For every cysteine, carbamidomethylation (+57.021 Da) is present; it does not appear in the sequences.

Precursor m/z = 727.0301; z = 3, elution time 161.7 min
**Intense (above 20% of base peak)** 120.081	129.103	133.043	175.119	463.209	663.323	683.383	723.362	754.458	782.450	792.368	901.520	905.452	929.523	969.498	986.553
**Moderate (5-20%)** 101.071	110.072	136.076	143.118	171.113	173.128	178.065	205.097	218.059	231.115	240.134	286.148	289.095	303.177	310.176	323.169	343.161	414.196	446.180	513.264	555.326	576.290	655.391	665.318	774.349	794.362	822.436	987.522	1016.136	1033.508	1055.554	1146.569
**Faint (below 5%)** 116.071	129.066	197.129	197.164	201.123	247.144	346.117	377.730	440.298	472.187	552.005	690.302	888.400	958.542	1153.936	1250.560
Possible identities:
#1 GLLRDQVFGCQLESLCQR - 99%
Modified residues: only the fixed ones
Molecular formula: C91H151N29O29S2
Matched intensity: 76%
Order not fixed by the main ion series: G1-L2, L3-R4
Peak identities: 101.07 -> imm(Q) | 120.08 -> imm(F) | 133.04 -> imm(C(cam)) | 143.12 -> a2 | 171.11 -> b2 | 173.13 -> internal SL-28 | 175.12 -> y1 | 201.12 -> internal SL | 205.10 -> internal FG | 218.06 -> internal GC | 247.14 -> internal VF | 286.15 -> y2-17 | 289.10 -> internal CQ | 303.18 -> y2 | 343.16 -> internal DQV | 346.12 -> internal GCQ | 440.30 -> b4 | 446.18 -> y3-17 | 463.21 -> y3 | 555.33 -> b5 | 576.29 -> y4 | 655.39 -> a6 | 663.32 -> y5 | 683.38 -> b6 | 754.46 -> a7 | 774.35 -> y6-18 | 782.45 -> b7 | 792.37 -> y6 | 901.52 -> a8 | 905.45 -> y7 | 929.52 -> b8 | 958.54 -> a9 | 986.55 -> b9 | 1033.51 -> y8 | 1146.57 -> b10 | 1250.56 -> y10

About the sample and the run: Taxon: Homo sapiens. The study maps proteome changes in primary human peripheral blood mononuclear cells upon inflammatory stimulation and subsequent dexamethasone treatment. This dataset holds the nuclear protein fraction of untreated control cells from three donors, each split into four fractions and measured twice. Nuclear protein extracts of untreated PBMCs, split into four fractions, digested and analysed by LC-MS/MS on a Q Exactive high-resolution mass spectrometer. Cleaved with trypsin. Method used for fragmentation: HCD.